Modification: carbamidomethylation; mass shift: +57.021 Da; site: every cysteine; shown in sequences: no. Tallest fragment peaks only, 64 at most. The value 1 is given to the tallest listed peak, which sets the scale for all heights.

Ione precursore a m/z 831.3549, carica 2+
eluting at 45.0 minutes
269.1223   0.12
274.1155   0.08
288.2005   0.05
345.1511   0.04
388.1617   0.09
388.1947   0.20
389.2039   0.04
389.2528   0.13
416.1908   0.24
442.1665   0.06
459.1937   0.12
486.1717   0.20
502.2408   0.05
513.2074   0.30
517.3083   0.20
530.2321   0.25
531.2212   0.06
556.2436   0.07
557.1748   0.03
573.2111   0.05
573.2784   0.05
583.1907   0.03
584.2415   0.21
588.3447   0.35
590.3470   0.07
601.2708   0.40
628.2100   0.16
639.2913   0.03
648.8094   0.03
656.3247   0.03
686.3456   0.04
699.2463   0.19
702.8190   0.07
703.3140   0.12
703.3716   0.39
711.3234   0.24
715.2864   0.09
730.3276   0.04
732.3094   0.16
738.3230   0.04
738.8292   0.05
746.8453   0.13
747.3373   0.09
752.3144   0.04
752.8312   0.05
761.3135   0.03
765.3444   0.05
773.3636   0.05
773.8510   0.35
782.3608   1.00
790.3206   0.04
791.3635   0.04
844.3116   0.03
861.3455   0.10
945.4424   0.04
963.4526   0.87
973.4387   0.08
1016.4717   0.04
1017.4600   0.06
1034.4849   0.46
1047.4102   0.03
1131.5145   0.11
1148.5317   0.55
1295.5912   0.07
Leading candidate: AAS[Phospho]GFNAMEDAQTLR 99%
Modifications: phosphorylation on S3; Formula: C65H105N20O27PS; Matched intensity: 68%; Bond coverage: 9 of 14; Protein match: Annexin A4 (ANXA4, P09525); Residues: 10-24; Protein's organism: Homo sapiens; Precursor neutral mass: 1660.695 Da; Residues the ladder does not order: A1-G4, M8-E9, L14-R15
Annotated peaks: y2 (288.2005); y3 (389.2528); y4 (517.3083); y5 (588.3447); y6 (703.3716); y8 (963.4526); y9 (1034.4849); y10 (1148.5317); y11 (1295.5912); b6 (628.2100); b7 (699.2463); y6-NH3 (686.3456); y8-H2O (945.4424); y9-H2O (1016.4717); y9-NH3 (1017.4600); y10-NH3 (1131.5145); y11-H2O^2 (639.2913); y13-H3PO4^2 (711.3234); y14-H3PO4^2 (746.8453); b4-H3PO4 (269.1223); b5-H3PO4 (416.1908); b6-H3PO4 (530.2321); b7-H3PO4 (601.2708); b8-H3PO4 (732.3094); b9-H3PO4 (861.3455); b11-H3PO4 (1047.4102); precursor-H3PO4^2 (782.3608)

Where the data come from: Derived from Homo sapiens. Enzyme used for proteolysis: trypsin. Mass spectrometer used: autoflex.